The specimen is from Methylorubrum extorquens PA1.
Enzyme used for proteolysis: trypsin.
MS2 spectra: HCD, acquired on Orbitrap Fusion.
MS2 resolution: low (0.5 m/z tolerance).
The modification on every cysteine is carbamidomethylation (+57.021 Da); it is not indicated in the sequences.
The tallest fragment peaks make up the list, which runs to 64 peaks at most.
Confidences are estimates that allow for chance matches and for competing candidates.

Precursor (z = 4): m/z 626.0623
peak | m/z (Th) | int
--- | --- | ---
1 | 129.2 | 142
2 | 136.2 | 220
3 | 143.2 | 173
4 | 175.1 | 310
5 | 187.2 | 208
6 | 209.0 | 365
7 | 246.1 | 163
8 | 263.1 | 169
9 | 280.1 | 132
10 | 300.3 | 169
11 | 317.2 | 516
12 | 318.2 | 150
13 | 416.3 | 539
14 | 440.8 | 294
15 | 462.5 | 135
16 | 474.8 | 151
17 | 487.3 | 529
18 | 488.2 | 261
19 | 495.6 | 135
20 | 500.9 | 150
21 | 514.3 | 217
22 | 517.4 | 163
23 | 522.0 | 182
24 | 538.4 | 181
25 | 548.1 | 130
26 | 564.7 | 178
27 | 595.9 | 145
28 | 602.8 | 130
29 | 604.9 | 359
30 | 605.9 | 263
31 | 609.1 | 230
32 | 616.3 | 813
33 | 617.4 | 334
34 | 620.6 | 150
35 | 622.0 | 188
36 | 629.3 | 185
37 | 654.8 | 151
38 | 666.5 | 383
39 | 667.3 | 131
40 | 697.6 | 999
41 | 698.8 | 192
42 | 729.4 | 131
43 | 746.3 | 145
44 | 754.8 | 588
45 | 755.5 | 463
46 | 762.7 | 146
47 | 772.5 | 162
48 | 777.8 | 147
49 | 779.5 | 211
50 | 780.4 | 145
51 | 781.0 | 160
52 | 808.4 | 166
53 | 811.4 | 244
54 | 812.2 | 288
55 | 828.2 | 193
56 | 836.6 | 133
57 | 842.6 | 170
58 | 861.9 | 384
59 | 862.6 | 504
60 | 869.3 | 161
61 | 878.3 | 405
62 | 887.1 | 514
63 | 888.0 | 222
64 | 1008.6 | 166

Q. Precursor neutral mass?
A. By the relation M = (m/z − 1.00728) × 4, M is 2500.220 Da.

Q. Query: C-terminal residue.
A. Arginine (R)

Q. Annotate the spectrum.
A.
m/z 175.1: y1 +R
m/z 246.1: y2 +A
m/z 317.2: y3 +A
m/z 416.3: y4 +V
m/z 487.3: y5 +A
m/z 616.3: y6 +E
m/z 729.4: y7 +I
m/z 697.6: y12++
m/z 754.8: y13++ +D
m/z 811.4: y14++ +I
m/z 861.9: y15++ +T
m/z 280.1: b3 +AHA
m/z 779.5: b8
m/z 440.8: b9++ +T
m/z 836.6: b15++
m/z 887.1: b16++ +T
m/z 209.0: b2 or y4++
m/z 136.2: immonium Y
m/z 617.4: y6 iso1

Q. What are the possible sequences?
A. AHAEAEGLTIDYRDETIEAVAAR
Estimated probability: 99%

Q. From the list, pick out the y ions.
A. y1, y2, y3, y4, y5, y6, y7, y12, y13, y14 and y15.

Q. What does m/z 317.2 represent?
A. At m/z 317.2: y3, corresponding to the last 3 residues (AAR), charge 1+.